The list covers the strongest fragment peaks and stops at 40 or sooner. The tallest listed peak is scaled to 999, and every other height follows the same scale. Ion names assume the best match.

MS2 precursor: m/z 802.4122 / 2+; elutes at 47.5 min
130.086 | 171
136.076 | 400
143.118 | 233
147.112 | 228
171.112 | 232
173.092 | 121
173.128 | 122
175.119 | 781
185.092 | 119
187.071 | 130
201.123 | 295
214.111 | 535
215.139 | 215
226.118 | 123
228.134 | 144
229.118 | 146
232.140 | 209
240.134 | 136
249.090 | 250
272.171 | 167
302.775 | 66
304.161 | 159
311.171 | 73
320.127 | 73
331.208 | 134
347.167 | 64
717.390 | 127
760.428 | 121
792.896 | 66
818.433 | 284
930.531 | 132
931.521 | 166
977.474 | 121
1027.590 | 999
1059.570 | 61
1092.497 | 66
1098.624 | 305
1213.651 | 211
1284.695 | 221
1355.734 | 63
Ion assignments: 175.12 [y1], 185.09 [b2-64], 226.12 [int APG], 249.09 [b2], 320.13 [b3], 760.43 [y7], 930.53 [y9], 1027.59 [y10], 1098.62 [y11], 1213.65 [y12], 1284.70 [y13], 1355.73 [y14]
Peptide: M(ox)TAADAPGILTTQAAR
Estimated confidence: 0.99
Molecular formula: C66H114N20O24S
Monoisotopic mass: 1602.8036 Da
Precursor mass error: +3.9 ppm
Intensity explained: 41%
Bonds covered: 8 of 15
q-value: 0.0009
Measured neutral mass: 1602.810 Da

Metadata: Digestion was done with trypsin. Data were collected on Q Exactive.